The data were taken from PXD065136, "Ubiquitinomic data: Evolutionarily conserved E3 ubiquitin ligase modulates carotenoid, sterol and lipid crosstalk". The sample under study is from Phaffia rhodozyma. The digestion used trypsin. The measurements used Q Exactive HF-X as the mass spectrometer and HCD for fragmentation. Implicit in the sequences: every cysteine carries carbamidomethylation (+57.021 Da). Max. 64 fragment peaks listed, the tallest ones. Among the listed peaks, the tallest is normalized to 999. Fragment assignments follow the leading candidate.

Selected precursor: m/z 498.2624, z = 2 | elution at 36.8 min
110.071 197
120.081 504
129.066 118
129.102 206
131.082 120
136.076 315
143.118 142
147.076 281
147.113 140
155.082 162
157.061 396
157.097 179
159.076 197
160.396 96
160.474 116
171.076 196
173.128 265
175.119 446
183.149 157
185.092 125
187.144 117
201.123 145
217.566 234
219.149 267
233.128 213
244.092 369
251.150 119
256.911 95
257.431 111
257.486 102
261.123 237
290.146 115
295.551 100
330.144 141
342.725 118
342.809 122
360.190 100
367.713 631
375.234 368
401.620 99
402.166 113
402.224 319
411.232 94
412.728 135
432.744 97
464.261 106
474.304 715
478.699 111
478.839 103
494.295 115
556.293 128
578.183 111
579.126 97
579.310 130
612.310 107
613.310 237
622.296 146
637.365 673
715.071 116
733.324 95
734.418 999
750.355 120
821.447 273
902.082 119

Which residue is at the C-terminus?
R, that is, arginine.

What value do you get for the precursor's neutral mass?
Applying (m/z − 1.00728) × 2 yields 994.510 Da.

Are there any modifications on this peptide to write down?
No, there is none to report.

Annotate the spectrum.
136.076: imm Y | 147.076: a2 | 157.061: b2-H2O | 157.097: int. SP-CO | 173.128: int. LS-CO | 175.119: y1 | 185.092: int. SP | 201.123: int. LS | 233.128: int. PY-CO | 244.092: b3-H2O | 261.123: int. PY | 360.190: int. PYV | 367.713: y6^2+ | 375.234: y3 | 402.224: y7-H2O^2+ | 411.232: y7^2+ | 474.304: y4 | 637.365: y5 | 734.418: y6 | 821.447: y7

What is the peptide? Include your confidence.
SSSPYVLSR (very high)